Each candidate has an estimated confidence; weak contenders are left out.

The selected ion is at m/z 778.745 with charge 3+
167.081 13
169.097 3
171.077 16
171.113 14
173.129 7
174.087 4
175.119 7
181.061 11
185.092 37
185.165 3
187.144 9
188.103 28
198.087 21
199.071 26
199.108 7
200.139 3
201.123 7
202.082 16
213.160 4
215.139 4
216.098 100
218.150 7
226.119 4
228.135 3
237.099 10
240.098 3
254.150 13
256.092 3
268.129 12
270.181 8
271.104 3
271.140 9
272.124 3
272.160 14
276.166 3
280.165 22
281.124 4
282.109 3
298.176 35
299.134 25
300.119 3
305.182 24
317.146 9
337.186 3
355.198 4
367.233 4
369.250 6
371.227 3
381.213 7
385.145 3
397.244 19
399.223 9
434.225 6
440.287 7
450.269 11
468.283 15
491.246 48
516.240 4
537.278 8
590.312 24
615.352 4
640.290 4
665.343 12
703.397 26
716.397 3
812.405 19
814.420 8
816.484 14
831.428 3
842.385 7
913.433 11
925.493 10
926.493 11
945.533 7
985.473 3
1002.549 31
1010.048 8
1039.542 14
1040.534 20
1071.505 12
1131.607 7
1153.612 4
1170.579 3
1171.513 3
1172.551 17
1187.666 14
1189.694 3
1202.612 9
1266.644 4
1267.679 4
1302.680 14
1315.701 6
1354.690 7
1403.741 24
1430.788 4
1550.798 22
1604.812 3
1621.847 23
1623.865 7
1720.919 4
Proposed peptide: NTTPSIVAFTDK[+57.0215]GEILVGESAK - good
Modified residues: carbamidomethylation on K12
Chemical formula: C102H168N26O36
Theoretical neutral mass: 2333.2115 Da
Share of listed intensity explained: 60%
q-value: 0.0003
Matched peaks: 216.098 -> b2, 491.246 -> y5, 185.092 -> internal-PS, 298.176 -> internal-PSI, 1002.549 -> y10, 188.103 -> a2, 703.397 -> y7, 199.071 -> b2-NH3, 299.134 -> b3-H2O, 590.312 -> y6, 1403.741 -> y13, 305.182 -> y3, 1621.847 -> y15, 280.165 -> internal-PSI-H2O, 1550.798 -> y14, 198.087 -> b2-H2O, 397.244 -> internal-PSIV, 468.283 -> internal-PSIVA, 816.484 -> y8, 171.113 -> internal-VA, 1187.666 -> y11, 167.081 -> internal-PS-H2O, 399.223 -> internal-TPSI, 317.146 -> b3, 270.181 -> internal-LVG, 201.123 -> y2-NH3, 945.533 -> y9, 218.150 -> y2, 199.108 -> internal-TP, 434.225 -> y4, 615.352 -> internal-PSIVAF, 213.160 -> internal-IV, 1720.919 -> y16, 300.119 -> b3-NH3, 371.227 -> internal-SIVA, 200.139 -> y2-H2O, 185.165 -> internal-IV-CO, 1604.812 -> y15-NH3

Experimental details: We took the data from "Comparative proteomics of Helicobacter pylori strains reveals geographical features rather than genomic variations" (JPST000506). Sample conditions: organism: Helicobacter pylori. Proteins were subjected to digestion with trypsin.